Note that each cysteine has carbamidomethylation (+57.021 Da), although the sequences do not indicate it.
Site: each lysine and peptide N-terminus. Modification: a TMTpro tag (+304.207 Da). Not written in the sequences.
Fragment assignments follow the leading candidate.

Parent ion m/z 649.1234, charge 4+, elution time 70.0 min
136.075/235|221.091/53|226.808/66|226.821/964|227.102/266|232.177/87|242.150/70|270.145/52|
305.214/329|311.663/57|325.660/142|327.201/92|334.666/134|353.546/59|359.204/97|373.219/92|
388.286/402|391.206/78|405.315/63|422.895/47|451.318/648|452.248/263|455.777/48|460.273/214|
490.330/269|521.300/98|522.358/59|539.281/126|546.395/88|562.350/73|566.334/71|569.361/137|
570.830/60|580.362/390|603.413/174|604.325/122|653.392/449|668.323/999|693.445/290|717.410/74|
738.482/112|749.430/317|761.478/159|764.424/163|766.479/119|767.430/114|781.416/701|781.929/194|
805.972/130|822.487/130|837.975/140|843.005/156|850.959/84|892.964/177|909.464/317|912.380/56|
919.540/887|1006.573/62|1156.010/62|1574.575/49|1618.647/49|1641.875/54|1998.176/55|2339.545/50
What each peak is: immonium Y = 136.08, internal YG = 221.09, internal PE = 227.10, internal LQ = 242.15, whole tag = 305.21, y_1 = 451.32, b_1 = 452.25, y_5^2 = 460.27, internal GK = 490.33, b_2 = 539.28, internal KI = 546.40, y_2-H2O = 562.35, y_2 = 580.36, internal GKI = 603.41, b_3-CH4SO = 604.33, internal YGK = 653.39, b_3 = 668.32, y_3 = 693.45, b_4-CH4SO = 717.41, y_8^2 = 761.48, internal YGKI = 766.48, y_4 = 822.49, b_9^2 = 837.98, y_9^2 = 843.01, b_5 = 909.46, y_5 = 919.54
Proposed peptides: {"M(+15.99)SELQYGKIPELEK": "99%"}
Mods: oxidation on M1 | Formula: C98[13C]21H196N20[15N]6O34S | Theoretical neutral mass: 2592.4655 Da

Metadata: Proteins were subjected to digestion with trypsin. The instrument was Orbitrap Fusion Lumos.